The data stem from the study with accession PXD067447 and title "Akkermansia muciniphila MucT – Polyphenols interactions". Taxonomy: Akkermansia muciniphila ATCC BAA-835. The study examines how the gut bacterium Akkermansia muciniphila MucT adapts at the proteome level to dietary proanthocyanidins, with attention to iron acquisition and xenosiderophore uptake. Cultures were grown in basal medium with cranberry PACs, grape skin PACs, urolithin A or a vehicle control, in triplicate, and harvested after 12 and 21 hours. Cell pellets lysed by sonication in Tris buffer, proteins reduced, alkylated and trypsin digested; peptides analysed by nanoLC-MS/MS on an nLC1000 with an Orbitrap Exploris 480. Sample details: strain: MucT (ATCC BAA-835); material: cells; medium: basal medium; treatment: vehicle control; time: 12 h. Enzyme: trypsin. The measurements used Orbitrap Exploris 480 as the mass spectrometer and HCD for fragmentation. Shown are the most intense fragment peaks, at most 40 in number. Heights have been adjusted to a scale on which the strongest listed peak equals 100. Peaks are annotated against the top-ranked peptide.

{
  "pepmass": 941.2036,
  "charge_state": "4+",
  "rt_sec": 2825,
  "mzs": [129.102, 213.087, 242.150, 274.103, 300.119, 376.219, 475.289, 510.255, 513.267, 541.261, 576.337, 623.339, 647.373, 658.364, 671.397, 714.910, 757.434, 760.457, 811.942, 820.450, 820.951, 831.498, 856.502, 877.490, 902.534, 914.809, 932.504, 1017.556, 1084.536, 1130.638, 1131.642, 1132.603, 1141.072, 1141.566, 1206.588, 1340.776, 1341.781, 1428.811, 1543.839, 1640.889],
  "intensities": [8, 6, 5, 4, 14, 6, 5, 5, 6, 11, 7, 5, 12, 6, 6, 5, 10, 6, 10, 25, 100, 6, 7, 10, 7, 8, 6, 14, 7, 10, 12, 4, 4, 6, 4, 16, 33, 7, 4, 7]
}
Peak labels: 1084.54 (y19++), 1141.07 (y20++ +I), 1206.59 (y21++ +M), 274.10 (b3 +DGT), 129.10 (y1-H2O), 1141.57 (y20++ isotope)
Sequences that fit:
#1 DGTIYWGKDNSLMIDNDMNNHNLATLVQQLEAK (weak)
Precursor neutral mass: 3760.785 Da
Another precursor seems to contribute: AGLPDSPILDAAIATVQTK (2+), giving 242.15 (b3), 376.22 (y3), 475.29 (y4), 541.26 (b6), 576.34 (y5), 647.37 (y6), 760.46 (y7), 831.50 (y8), 902.53 (y9), 1017.56 (y10), 1130.64 (y11), 1340.78 (y13)